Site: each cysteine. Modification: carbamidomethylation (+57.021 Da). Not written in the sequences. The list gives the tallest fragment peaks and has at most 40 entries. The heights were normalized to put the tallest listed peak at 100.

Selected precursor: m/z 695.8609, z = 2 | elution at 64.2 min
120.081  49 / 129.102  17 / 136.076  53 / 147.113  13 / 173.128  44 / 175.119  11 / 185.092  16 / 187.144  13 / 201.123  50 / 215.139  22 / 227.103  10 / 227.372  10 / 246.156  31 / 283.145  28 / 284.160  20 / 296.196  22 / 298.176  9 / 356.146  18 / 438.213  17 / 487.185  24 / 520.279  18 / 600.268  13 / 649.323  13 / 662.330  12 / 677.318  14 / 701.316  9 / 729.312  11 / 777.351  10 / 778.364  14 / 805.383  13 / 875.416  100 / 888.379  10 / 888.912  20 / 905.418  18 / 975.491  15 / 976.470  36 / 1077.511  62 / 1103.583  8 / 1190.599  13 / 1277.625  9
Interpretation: LSITTPEEMIEK, 99%
PTMs: none
Calculated mass: 1389.7061 Da
Mass error: +0.8 ppm
Share of listed intensity explained: 60%
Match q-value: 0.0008
Measured neutral mass: 1389.707 Da
Residues whose order the peaks leave open: M9-E11
Assigned peaks: 129.10 y1-H2O | 147.11 y1 | 173.13 a2 | 187.14 internal-IT-CO | 201.12 b2 | 215.14 internal-IT | 227.10 internal-PE | 296.20 b3-H2O | 356.15 internal-PEE | 438.21 y7 2+ | 487.19 internal-PEEM | 520.28 y4 | 600.27 internal-PEEMI | 649.32 y5 | 729.31 internal-PEEMIE | 778.36 y6 | 875.42 y7 | 976.47 y8 | 1077.51 y9 | 1190.60 y10 | 1277.63 y11

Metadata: Derived from Homo sapiens. Sample details: strain: ARPE-19; material: late endosomes; genotype: wild type. The protease used was trypsin. Spectrometer: Q Exactive HF.